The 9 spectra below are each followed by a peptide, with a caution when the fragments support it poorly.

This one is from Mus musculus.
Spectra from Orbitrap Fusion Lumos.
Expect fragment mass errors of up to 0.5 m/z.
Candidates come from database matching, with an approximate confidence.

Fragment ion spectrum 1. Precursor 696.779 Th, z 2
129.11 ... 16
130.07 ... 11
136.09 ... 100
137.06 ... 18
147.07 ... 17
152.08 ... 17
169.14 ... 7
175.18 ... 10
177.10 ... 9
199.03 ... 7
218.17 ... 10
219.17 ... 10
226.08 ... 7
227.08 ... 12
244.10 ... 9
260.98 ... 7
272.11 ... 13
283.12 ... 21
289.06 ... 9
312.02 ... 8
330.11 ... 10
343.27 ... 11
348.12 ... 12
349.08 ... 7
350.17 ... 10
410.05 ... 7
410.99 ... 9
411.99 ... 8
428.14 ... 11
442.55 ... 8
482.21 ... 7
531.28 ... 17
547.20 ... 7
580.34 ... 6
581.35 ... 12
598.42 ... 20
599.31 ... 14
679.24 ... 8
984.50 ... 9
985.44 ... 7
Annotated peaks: nothing assigned
ID: no peptide assigned

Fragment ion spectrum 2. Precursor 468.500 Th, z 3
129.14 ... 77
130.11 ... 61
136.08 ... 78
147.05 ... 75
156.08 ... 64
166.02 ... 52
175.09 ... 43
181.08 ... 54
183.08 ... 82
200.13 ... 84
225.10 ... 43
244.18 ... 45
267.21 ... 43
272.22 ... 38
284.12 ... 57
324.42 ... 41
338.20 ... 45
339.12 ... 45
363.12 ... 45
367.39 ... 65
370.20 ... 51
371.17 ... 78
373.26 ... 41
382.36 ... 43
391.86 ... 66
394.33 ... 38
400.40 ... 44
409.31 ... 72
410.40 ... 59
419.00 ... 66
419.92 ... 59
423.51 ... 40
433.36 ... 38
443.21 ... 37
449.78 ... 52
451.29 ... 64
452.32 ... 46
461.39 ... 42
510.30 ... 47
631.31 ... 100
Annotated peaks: {"y1": 147.05, "y2": 284.12, "y4": 510.30, "b2": 200.13}
ID: AQS(+79.97)GTDSS(+79.97)PEHK
Chance of being right: 65%
Close rivals: AQSGT(+79.97)DSS(+79.97)PEHK (15%); AQS(+79.97)GTDS(+79.97)SPEHK (5%)
Too few site-determining ions to place the modification firmly.

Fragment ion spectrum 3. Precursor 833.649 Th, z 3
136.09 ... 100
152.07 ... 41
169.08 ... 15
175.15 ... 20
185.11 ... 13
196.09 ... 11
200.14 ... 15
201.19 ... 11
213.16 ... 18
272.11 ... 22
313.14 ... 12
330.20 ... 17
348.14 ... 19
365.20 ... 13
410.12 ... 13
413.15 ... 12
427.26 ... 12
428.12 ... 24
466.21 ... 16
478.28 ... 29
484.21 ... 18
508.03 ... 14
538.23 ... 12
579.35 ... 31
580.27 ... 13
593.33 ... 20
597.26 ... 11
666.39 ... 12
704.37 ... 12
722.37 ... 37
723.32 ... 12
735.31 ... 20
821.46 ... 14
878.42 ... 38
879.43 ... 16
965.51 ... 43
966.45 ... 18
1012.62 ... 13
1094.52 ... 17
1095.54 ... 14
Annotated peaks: nothing assigned
ID: no confident match

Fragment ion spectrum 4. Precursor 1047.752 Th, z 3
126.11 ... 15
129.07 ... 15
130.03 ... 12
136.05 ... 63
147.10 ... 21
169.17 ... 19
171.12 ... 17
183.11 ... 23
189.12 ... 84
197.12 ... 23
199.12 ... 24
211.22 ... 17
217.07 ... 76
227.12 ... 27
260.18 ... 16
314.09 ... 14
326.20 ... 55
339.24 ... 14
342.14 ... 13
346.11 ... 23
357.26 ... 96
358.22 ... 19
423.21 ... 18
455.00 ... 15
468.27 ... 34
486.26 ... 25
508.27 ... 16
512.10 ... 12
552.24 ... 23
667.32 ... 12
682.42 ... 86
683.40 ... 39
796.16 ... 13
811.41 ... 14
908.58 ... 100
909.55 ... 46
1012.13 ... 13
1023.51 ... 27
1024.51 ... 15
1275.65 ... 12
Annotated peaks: nothing assigned
ID: unassigned

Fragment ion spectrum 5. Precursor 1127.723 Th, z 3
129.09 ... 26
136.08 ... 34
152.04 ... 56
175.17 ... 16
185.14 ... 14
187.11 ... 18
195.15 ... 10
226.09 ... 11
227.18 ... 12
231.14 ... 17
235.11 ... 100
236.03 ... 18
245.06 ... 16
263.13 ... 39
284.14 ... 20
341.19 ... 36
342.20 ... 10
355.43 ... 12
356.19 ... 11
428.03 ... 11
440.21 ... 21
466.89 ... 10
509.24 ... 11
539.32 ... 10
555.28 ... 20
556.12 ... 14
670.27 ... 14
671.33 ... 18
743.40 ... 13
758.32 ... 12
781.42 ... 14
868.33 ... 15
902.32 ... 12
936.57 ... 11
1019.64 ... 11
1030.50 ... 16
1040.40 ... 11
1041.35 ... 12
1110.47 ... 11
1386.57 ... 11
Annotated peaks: nothing assigned
ID: no peptide assigned

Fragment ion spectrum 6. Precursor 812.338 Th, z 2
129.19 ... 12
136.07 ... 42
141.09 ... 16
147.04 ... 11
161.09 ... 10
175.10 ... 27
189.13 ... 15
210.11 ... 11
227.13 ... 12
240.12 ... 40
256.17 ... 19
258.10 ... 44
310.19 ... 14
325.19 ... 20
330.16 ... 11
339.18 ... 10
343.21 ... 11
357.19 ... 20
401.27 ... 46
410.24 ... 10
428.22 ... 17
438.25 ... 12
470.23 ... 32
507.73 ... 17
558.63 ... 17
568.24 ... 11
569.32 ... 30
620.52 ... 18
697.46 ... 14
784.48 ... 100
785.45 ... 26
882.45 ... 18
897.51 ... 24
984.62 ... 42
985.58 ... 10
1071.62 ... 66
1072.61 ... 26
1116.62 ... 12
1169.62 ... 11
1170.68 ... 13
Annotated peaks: {"y1": 175.10, "y3": 401.27, "y4": 568.24, "y7": 882.45, "y10": 1169.62, "b2": 189.13, "y4-H3PO4": 470.23, "y5-H3PO4": 569.32, "y6-H3PO4": 697.46, "y7-H3PO4": 784.48, "y8-H3PO4": 897.51, "y9-H3PO4": 984.62, "y10-H3PO4": 1071.62, "y11-H3PO4": 1170.68, "b3-H3PO4": 258.10, "b4-H3PO4": 357.19, "a2": 161.09, "y7-H3PO4 isotope": 785.45, "y9-H3PO4 isotope": 985.58, "y10-H3PO4 isotope": 1072.61}
ID: TSS(+79.97)VSSISQVS(+79.97)PER
Chance of being right: 75%
Close rivals: TS(+79.97)SVSSISQVS(+79.97)PER (15%); T(+79.97)SSVSSISQVS(+79.97)PER (10%)
Too few site-determining ions to place the modification firmly.

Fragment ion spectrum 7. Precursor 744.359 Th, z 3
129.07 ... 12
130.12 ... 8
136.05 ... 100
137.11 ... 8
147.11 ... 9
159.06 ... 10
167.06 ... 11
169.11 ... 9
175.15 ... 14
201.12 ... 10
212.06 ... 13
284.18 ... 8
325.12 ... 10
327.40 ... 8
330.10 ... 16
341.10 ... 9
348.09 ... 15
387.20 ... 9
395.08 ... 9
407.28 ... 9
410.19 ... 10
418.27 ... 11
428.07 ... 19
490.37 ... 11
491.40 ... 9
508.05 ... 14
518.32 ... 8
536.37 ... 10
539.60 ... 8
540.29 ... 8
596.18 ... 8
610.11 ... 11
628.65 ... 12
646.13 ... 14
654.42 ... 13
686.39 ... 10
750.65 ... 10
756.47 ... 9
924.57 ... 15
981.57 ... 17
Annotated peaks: {"y1": 175.15, "y3": 387.20, "y6": 756.47, "y8": 924.57, "y9": 981.57, "y10^2+": 540.29, "b13^2+": 654.42, "b4-H3PO4": 325.12, "y15-H3PO4^2+ or y14^2+": 750.65}
ID: SS(+79.97)PAPNPALAS(+79.97)PGPAQLQLVR
Chance of being right: 80%
Close rivals: S(+79.97)SPAPNPALAS(+79.97)PGPAQLQLVR (15%)
Too few site-determining ions to place the modification firmly.

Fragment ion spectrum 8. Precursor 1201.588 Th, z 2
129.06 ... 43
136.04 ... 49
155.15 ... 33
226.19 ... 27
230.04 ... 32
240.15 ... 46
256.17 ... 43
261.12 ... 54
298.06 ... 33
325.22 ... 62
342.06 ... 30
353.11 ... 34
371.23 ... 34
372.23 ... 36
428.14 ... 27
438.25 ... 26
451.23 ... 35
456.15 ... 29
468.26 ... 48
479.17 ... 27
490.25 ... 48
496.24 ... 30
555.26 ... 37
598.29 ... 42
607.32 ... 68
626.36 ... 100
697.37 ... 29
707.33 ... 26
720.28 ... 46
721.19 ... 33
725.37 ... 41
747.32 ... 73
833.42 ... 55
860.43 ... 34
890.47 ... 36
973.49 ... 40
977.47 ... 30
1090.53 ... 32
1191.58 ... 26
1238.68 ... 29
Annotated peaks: {"y2": 261.12, "y4": 490.25, "y7": 747.32, "y8": 860.43, "y9": 973.49, "y11": 1238.68, "b4": 451.23, "y1-H2O": 129.06, "y3-H2O": 371.23, "b3-H3PO4": 240.15, "b4-H3PO4": 353.11, "b5-H3PO4": 468.26, "b6-H3PO4": 555.26, "b7-H3PO4": 626.36, "b8-H3PO4": 725.37}
ID: GLS(+79.97)LDSAVPEDHQLLGSLTQNK
Chance of being right: 60%
Close rivals: GLSLDS(+79.97)AVPEDHQLLGSLTQNK (40%)
Too few site-determining ions to place the modification firmly.

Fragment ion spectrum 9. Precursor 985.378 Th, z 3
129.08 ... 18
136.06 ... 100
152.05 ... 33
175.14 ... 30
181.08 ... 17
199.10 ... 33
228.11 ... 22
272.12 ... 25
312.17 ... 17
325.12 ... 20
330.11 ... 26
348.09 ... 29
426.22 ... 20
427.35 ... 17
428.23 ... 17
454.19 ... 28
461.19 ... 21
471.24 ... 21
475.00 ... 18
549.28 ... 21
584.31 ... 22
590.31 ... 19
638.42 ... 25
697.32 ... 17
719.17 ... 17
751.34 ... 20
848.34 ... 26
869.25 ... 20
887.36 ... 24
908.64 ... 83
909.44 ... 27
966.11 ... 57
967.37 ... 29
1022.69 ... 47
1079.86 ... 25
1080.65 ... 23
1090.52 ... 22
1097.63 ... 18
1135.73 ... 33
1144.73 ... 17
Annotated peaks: nothing assigned
ID: no peptide assigned